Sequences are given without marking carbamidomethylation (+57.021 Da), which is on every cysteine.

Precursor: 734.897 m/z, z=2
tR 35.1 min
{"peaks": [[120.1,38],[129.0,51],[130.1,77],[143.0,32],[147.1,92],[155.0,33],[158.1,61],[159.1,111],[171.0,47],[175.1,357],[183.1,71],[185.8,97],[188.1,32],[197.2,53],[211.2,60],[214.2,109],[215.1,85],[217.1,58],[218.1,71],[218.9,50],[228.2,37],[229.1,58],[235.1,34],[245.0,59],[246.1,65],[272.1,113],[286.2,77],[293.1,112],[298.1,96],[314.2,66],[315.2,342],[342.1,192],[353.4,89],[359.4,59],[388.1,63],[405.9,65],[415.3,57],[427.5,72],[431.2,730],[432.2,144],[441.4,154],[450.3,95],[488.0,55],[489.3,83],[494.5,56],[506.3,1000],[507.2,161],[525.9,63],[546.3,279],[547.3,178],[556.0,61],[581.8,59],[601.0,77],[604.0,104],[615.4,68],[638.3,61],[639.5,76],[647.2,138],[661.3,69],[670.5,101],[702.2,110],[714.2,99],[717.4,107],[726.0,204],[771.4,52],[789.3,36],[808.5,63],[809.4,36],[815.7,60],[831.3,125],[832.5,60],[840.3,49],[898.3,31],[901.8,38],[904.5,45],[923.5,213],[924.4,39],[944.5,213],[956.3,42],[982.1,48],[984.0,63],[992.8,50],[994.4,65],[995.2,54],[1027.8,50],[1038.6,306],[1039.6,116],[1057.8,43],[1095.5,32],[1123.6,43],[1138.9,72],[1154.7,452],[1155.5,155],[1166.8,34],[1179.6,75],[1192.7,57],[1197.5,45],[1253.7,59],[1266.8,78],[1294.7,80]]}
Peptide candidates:
- TGRPLIGIN[+0.9840]DGAGAR - almost certain, 99%
Modifications: deamidation on N9
Elemental formula: C61H105N21O21
Calculated mass: 1467.7794 Da
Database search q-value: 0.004
Protein's organism: Mycolicibacterium smegmatis
Observed mass: 1467.779 Da
Order not shown by the fragments: T1-G2, P4-L5, G7-I8
Matched peaks: y5 at 431.2 | y12 at 1154.7 | y1 at 175.1 | b3 at 315.2 | b10 at 1038.6 | y6 at 546.3 | b9 at 923.5 | y10 at 944.5 | precursor-H2O²⁺ at 726.0 | y12 M+1 at 1155.5 | y5 M+1 at 432.2 | y9 at 831.3 | b10 M+1 at 1039.6 | b2 at 159.1 | b3-NH3 at 298.1 | b14 at 1294.7 | y3-NH3 at 286.2 | y7 at 661.3 | y2 at 246.1 | b8 at 808.5 | y1-NH3 at 158.1 | b6 at 638.3 | y9 M+1 at 832.5 | y2-NH3 at 229.1 | b9 M+1 at 924.4 | y2-H2O at 228.2 | b8 M+1 at 809.4 | b12 at 1166.8 | b11 at 1095.5

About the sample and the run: The sample was sourced from Mycolicibacterium smegmatis. Conditions of this sample: material: whole cells; medium: Middlebrook 7H9; time: mid-exponential phase (OD600 0.8); genotype: wild type. Protease used: trypsin. Recorded on Orbitrap Fusion. Low-resolution MS/MS; allow 0.5 m/z on fragment masses.